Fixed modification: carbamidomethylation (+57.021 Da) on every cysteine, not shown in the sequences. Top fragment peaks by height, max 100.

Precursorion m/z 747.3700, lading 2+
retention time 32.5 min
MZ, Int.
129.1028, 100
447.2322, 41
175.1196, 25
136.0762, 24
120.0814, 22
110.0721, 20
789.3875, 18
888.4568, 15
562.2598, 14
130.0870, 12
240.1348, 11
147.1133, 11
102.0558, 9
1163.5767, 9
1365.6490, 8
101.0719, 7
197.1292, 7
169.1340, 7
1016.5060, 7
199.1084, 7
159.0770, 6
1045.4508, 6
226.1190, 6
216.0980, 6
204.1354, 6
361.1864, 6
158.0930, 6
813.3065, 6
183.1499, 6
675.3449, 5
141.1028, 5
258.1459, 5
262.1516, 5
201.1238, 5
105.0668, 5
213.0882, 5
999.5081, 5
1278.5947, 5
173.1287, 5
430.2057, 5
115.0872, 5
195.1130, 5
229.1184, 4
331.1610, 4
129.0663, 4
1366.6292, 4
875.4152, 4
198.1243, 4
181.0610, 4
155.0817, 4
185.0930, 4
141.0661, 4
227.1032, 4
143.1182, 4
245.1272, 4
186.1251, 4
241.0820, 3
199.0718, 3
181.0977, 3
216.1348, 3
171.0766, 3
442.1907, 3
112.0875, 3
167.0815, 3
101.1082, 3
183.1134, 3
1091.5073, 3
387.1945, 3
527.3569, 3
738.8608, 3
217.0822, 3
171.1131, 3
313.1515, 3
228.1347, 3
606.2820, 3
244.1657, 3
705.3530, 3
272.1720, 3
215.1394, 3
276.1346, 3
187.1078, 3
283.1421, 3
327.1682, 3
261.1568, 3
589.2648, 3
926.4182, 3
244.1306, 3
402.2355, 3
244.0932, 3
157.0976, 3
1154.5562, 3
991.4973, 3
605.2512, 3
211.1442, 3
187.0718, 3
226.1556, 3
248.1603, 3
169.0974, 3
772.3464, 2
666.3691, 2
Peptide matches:
1. KSDFQVNLN[Deamidated]NASR, probability 0.99
Theoretical neutral mass: 1492.7270 Da
Mass error: -1.1 ppm
Share of listed intensity explained: 34%
Protein: Catenin delta-1 (CTNND1, O60716)
Position in protein: 846-858
Species: Homo sapiens
Precursor neutral mass: 1492.725 Da
Order not shown by the fragments: N10-A11
Identified fragments: [(447.2322, "y4"), (175.1196, "y1"), (120.0814, "F immonium"), (789.3875, "y7"), (888.4568, "y8"), (562.2598, "y5"), (1163.5767, "y10"), (1365.6490, "y12"), (101.0719, "Q immonium"), (1016.5060, "y9"), (199.1084, "b2-NH3"), (158.0930, "y1-NH3"), (675.3449, "y6"), (262.1516, "y2"), (430.2057, "y4-NH3"), (331.1610, "b3"), (198.1243, "b2-H2O"), (245.1272, "y2-NH3"), (216.1348, "b2"), (112.0875, "R-NH3 immonium"), (101.1082, "a1"), (738.8608, "precursor-NH3^2"), (313.1515, "b3-H2O"), (606.2820, "b5"), (705.3530, "b6"), (589.2648, "b5-NH3")]

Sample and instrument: Sample: Homo sapiens. Conditions of this sample: strain: ZR-75-1; material: cultured breast cancer cells; health: breast carcinoma cell line; method: label-free LC-MS/MS, Q Exactive. Digestion: trypsin. These are HCD spectra.